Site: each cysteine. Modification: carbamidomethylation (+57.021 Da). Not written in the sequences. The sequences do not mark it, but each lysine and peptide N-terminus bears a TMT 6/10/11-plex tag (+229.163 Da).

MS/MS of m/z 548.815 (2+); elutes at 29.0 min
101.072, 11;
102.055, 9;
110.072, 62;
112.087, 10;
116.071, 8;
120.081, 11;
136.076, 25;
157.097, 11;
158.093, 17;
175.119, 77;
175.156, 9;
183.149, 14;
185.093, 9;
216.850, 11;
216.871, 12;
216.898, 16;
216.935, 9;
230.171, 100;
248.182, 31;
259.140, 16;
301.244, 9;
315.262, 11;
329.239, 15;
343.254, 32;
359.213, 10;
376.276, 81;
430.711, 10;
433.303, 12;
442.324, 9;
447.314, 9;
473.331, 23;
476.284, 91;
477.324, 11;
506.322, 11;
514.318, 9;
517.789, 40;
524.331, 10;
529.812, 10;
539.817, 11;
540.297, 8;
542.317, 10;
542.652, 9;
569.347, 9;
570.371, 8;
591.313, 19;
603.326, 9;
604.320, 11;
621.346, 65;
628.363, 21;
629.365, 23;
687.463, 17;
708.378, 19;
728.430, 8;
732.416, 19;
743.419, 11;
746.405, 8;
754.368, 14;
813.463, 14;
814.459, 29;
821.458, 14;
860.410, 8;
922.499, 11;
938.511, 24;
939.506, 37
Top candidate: LYN(+0.98)SLTR (firm, 99%)
Elemental formula: C46[13C]4H82N11[15N]O15; Matched intensity: 44%; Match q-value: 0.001; Observed mass: 1095.615 Da; Order not fixed by the main ion series: none
Fragment matches: 175.119 y1; 476.284 y4; 591.313 y5; 754.368 y6; 343.254 b1; 506.322 b2; 621.346 b3; 708.378 b4; 821.458 b5; 922.499 b6; 158.093 y1-NH3; 259.140 y2-NH3; 603.326 b3-H2O; 604.320 b3-NH3; 315.262 a1; 539.817 parent-H2O²⁺; 540.297 parent-NH3²⁺; 112.087 imm. R-NH3; 136.076 imm. Y; 230.171 cleaved tag

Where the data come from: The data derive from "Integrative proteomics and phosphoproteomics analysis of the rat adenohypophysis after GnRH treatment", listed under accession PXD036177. organism=Rattus norvegicus. Sample details: material: adenohypophysis; multiplexed conditions: negative control and GnRH (gonadorelin) treated. enzyme=trypsin. Which instrument and fragmentation? Q Exactive HF and HCD.